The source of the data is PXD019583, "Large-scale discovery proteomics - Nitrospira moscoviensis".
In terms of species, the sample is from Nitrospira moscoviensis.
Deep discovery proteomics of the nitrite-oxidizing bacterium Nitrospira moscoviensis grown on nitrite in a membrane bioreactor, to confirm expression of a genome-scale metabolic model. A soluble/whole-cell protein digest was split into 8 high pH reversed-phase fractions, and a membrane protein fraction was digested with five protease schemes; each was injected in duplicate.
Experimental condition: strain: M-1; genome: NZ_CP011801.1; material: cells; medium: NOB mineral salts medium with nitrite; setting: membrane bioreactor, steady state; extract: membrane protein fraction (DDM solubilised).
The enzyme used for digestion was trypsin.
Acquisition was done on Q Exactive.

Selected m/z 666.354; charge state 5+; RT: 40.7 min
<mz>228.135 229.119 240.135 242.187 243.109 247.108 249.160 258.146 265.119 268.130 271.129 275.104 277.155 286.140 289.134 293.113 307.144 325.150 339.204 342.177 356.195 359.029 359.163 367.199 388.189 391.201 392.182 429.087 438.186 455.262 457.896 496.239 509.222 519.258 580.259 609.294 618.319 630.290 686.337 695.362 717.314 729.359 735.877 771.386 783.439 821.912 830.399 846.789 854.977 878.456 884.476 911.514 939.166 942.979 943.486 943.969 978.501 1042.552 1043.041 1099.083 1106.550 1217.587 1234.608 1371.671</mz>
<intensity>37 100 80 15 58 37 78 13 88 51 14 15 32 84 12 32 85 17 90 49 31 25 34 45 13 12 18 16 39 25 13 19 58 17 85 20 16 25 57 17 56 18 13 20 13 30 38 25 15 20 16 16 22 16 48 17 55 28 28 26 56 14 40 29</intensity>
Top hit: EGVVEYLNQVLKAELTAVHQYLLHAAMC[Carbamidomethyl]K
Estimated probability: 99%
Formula: C149H239N39O43S2
Cleavages seen: 21 of 28
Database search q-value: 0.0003
From protein: Bacterioferritin (bfrA, A0A0K2G9N6)
Taxon: Nitrospira moscoviensis
Measured neutral mass: 3326.734 Da
Order not shown by the fragments: E1-V3, V4-Y6, N8-V10, C28-K29
Matched peaks:
228.135 int(LN)
229.119 int(VE)
242.187 int(LK)
243.109 int(NQ)
249.160 int(YL-CO)
258.146 a3
265.119 int(EY-CO)
268.130 b3-H2O
275.104 int(EY-H2O)
277.155 int(YL)
286.140 b3
289.134 y2-H2O
293.113 int(EY)
307.144 y2
342.177 int(NQV)
356.195 int(LNQ)
359.163 y6(2+)
367.199 b4-H2O
391.201 int(YLN)
392.182 int(VEY)
438.186 y3
455.262 int(LNQV)
457.896 y11(3+)
496.239 b5-H2O
509.222 y4
519.258 int(YLNQ)
580.259 y5
609.294 y10-NH3(2+)
686.337 y11(2+)
695.362 y18(3+)
717.314 y6
735.877 y12(2+)
771.386 y13(2+)
821.912 y14(2+)
830.399 y7
846.789 y22(3+)
878.456 y15(2+)
884.476 y23(3+)
942.979 y16(2+)
943.486 y8
978.501 y17(2+)
1042.552 y18(2+)
1099.083 y19(2+)
1106.550 y9
1217.587 y10-NH3
1234.608 y10
1371.671 y11